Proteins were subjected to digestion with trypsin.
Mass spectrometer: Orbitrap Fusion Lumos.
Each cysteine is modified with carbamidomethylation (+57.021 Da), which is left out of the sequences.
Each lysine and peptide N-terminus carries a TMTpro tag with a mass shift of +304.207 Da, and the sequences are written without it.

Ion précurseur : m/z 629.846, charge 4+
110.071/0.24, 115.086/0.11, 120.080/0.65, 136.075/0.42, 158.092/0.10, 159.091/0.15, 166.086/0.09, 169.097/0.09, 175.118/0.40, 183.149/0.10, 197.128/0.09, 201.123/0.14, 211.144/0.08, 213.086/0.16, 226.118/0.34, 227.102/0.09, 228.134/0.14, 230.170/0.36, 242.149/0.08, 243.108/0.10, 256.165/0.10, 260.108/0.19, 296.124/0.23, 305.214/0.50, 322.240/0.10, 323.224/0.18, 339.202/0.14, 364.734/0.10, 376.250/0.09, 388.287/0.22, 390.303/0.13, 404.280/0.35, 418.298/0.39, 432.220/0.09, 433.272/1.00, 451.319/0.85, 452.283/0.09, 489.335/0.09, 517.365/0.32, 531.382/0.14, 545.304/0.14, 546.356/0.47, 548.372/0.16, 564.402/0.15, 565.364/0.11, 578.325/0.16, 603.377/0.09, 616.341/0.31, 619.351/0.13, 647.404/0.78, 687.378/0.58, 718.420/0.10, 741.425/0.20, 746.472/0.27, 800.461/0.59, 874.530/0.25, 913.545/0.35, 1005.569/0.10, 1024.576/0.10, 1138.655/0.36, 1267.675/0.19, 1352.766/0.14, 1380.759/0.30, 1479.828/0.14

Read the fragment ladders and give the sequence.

The precursor, m/z 629.846 with charge state 4+, has neutral mass 2515.355 Da.

Stepping through the y ions from the C-terminus, beginning from water plus a proton (19.018):
y1 175.118: +156.100 = R
y3 432.220: +257.102 = perhaps A + W, or C(+57.02) + P, or E + Q (order unknown)
y4 545.304: +113.084 = L/I
y5 616.341: +71.037 = A
y6 687.378: +71.037 = A
y7 800.461: +113.083 = L/I
y8 913.545: +113.084 = L/I
y10 1138.655: +225.110 = perhaps P + Q (order unknown)
y12 1380.759: +242.104 = perhaps N + Q (order unknown)
Intact peptide (MH+) less the final y ion: 1135.60 = an open gap

b series, N-terminal residue first, counted from a proton (1.007):
b1 433.272: +432.265 = Q with the terminal +304.21
b2 546.356: +113.084 = L/I
b3 647.404: +101.048 = T
b4 746.472: +99.068 = V
b5 874.530: +128.058 = Q
b6 1005.569: +131.039 = M

Between the cleavages of b 1005.569 and y 1380.759, by the precursor mass: 131.04 = M

So far the sequence reads QLTVQMM[242.104][225.110]LLAAL[257.102]R, with masses in place of the unread parts. L stands for leucine or isoleucine, which have the same mass.

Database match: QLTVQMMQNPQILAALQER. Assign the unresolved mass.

- QN: calculated 242.102, observed 242.104
- PQ: calculated 225.111, observed 225.110
- QE: calculated 257.101, observed 257.102
Its calculated mass is 2515.358 Da, and the precursor gives 2515.355.

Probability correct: 99%
Ion assignments: y(1)-NH3 158.092 | y(1) 175.118 | int TV 201.123 | int PQ 226.118 | int VQ 228.134 | int QI 242.149 | int QN 243.108 | int LAA 256.165 | int QM 260.108 | whole tag 305.214 | int PQI 339.202 | y(3) 432.220 | b(1) 433.272 | int PQIL 452.283 | y(4) 545.304 | b(2) 546.356 | y(5) 616.341 | b(3) 647.404 | y(6) 687.378 | b(4) 746.472 | y(7) 800.461 | b(5) 874.530 | y(8) 913.545 | b(6) 1005.569 | y(9)-NH3 1024.576 | y(10) 1138.655 | y(12) 1380.759